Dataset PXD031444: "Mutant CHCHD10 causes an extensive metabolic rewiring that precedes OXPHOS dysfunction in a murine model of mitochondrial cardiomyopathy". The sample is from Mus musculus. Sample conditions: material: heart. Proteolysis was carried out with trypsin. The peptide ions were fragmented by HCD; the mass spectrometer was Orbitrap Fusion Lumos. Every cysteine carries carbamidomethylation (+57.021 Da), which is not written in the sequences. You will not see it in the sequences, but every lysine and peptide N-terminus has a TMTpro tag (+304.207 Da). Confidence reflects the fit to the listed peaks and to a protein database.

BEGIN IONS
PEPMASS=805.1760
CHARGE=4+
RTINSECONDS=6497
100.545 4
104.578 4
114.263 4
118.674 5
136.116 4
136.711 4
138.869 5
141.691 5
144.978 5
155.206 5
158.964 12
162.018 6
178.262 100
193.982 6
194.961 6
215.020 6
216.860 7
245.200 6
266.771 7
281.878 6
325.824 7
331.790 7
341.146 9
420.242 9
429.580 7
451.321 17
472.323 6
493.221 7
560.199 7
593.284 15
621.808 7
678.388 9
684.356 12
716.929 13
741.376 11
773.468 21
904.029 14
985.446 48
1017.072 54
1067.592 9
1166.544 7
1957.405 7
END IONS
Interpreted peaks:
| m/z | ion |
|---|---|
| 451.321 | y1 +K |
| 716.929 | y11++ |
| 773.468 | y12++ +L |
| 904.029 | y14++ +NF |
| 1017.072 | y16++ +PE |
| 678.388 | y16+++ |
| 1067.592 | y17++ +T |
| 420.242 | b1 +D |
| 684.356 | b3 +YT |
| 741.376 | b4 +G |
| 985.446 | b6 +ED |
| 341.146 | int. PEN |
Best match: DYTGEDVTPENFLAVLRGDAEAVK (90%)
Monoisotopic mass: 3216.6800 Da
Explained intensity: 44%
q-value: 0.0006